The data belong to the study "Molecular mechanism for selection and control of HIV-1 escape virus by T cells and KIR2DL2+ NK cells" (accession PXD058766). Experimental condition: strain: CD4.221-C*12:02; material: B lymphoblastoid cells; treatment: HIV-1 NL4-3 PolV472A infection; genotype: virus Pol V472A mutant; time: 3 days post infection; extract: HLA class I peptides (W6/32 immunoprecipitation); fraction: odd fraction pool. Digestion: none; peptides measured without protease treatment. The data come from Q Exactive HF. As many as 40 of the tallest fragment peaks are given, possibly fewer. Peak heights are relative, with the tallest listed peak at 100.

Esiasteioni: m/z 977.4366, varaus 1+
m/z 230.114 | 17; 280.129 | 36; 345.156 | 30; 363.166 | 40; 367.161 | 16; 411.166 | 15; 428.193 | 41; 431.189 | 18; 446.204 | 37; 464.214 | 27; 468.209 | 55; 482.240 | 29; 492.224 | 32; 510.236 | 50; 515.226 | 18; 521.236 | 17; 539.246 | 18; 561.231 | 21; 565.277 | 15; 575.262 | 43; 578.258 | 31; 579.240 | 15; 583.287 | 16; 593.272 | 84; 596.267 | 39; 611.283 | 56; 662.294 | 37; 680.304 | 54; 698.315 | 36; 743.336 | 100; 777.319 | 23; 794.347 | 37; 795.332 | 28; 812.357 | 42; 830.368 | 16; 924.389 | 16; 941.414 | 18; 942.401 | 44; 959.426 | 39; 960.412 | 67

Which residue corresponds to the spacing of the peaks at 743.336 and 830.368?
Difference 87.032, in line with serine (S) (residue mass 87.032).

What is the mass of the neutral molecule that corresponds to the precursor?
That works out to 976.429 Da: (m/z − 1.00728) × 1.

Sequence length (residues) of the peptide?
Number of residues: 9.

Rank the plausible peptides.
FSFGATSNF
Confidence: firm, 99%

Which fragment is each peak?
280.129 (y2+) | 367.161 (y3+) | 468.209 (y4+) | 539.246 (y5+) | 596.267 (y6+) | 743.336 (y7+) | 830.368 (y8+) | 510.236 (b5+) | 611.283 (b6+) | 698.315 (b7+) | 812.357 (b8+) | 521.236 (y5-H2O+) | 578.258 (y6-H2O+) | 579.240 (y6-NH3+) | 492.224 (b5-H2O+) | 593.272 (b6-H2O+) | 680.304 (b7-H2O+) | 794.347 (b8-H2O+) | 795.332 (b8-NH3+) | 482.240 (a5+) | 583.287 (a6+) | 959.426 (parent-H2O+) | 960.412 (parent-NH3+) | 230.114 (int GAT) | 363.166 (int SFGA)

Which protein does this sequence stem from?
Dedicator of cytokinesis protein 8 (DOCK8, Q8NF50, Homo sapiens), residues 1536 to 1544.